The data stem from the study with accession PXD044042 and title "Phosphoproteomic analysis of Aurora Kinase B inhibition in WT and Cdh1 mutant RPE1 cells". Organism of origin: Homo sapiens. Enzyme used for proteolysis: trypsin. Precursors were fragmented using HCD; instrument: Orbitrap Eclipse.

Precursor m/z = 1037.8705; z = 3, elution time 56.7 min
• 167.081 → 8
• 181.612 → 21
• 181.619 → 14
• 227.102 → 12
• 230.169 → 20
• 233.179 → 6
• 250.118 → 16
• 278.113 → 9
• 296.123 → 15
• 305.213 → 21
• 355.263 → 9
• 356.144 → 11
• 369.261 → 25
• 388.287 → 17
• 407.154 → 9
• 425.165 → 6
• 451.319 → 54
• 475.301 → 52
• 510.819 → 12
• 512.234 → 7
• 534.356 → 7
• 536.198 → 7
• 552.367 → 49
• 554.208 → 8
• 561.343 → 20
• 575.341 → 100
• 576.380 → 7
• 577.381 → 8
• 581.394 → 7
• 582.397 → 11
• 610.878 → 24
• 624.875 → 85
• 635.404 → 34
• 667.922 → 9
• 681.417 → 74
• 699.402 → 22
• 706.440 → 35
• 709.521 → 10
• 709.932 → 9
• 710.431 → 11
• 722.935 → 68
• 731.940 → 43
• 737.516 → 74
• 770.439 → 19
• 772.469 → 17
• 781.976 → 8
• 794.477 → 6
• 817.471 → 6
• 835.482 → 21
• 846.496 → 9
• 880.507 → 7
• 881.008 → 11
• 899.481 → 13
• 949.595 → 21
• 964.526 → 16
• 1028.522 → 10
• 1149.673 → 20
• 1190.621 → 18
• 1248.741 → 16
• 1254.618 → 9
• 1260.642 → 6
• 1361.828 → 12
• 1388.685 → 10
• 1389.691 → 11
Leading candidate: (tmtpro)-K(tmtpro)PDAEVLT(ph)VESPEEEAM(ox)TK(tmtpro)
Chance of being right: 0.65
Alternatives: (tmtpro)-K(tmtpro)PDAEVLTVES(ph)PEEEAM(ox)TK(tmtpro), probability 0.35
The site of the modification is ambiguous.
From protein: Protein AHNAK2 (AHNAK2, Q8IVF2)
Taxon: Homo sapiens
Observed mass: 3110.590 Da
Peak labels (best match): 575.34 b5²⁺ | 624.88 b6²⁺ | 737.52 b1 | 681.42 b7²⁺ | 722.94 b8-H3PO4²⁺ | 451.32 y1 | 475.30 b3²⁺ | 552.37 y2 | 706.44 y4-CH4SO | 635.40 y3-CH4SO | 369.26 b1²⁺ | 699.40 y3 | 305.21 tag ion | 835.48 y5-CH4SO | 949.60 b3 | 1149.67 b5 | 770.44 y4 | 1190.62 y8-CH4SO | 772.47 b9-H3PO4²⁺ | 1248.74 b6 | 964.53 y6-CH4SO | 899.48 y5 | 510.82 b4²⁺ | 1361.83 b7 | 227.10 PE internal | 881.01 b11-H3PO4²⁺+i | 356.14 PEE internal | 709.52 a1 | 1028.52 y6 | 1254.62 y8 | 880.51 b11-H3PO4²⁺ | 534.36 y2-H2O | 512.23 PDAEV internal